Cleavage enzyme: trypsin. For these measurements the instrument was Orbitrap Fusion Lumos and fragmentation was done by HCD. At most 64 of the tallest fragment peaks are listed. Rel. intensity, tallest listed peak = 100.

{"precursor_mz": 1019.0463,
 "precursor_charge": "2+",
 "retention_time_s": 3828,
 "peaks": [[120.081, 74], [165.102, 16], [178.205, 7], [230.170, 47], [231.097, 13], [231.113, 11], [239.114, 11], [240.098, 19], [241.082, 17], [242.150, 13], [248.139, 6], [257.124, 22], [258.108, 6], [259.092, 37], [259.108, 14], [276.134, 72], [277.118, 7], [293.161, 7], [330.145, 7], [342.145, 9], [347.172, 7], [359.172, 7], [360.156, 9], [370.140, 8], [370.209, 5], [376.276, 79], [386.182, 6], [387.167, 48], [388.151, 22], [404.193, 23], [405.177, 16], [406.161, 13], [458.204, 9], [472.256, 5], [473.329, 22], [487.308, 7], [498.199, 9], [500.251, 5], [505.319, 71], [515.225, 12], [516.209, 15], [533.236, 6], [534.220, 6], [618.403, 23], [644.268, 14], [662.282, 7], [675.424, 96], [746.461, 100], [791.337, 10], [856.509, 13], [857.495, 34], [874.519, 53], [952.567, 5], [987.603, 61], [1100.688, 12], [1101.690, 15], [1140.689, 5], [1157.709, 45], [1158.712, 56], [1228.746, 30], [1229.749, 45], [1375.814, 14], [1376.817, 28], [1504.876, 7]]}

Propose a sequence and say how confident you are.
EEFQQFAGLLQAGIEK(+229.16) (near certain, 99%)

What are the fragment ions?
120.081 (immonium F) | 230.170 (whole tag) | 231.097 (a2+) | 241.082 (b2-H2O+) | 242.150 (int LQ) | 248.139 (int FQ-CO) | 257.124 (int QQ) | 259.092 (b2+) | 259.108 (int EF-H2O) | 276.134 (int FQ) | 277.118 (int EF) | 347.172 (int QFA) | 370.209 (int LQAG) | 376.276 (y1+) | 387.167 (int EFQ-H2O) | 388.151 (b3-H2O+) | 404.193 (int FQQ) | 405.177 (int EFQ) | 406.161 (b3+) | 487.308 (y2-H2O+) | 505.319 (y2+) | 516.209 (b4-H2O+) | 533.236 (int EFQQ) | 534.220 (b4+) | 618.403 (y3+) | 644.268 (b5-H2O+) | 662.282 (b5+) | 675.424 (y4+) | 746.461 (y5+) | 791.337 (b6-H2O+) | 856.509 (y6-H2O+) | 857.495 (y6-NH3+) | 874.519 (y6+) | 987.603 (y7+) | 1100.688 (y8+) | 1101.690 (y8+ iso1) | 1140.689 (y9-NH3+) | 1157.709 (y9+) | 1158.712 (y9+ iso1) | 1228.746 (y10+) | 1229.749 (y10+ iso1) | 1375.814 (y11+)

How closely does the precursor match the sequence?
Referenced to the computed m/z of 1019.0463, the error is 0.0 ppm.

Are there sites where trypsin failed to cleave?
Zero.

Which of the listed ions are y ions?
y1, y2, y3, y4, y5, y6, y7, y8, y9, y10 and y11.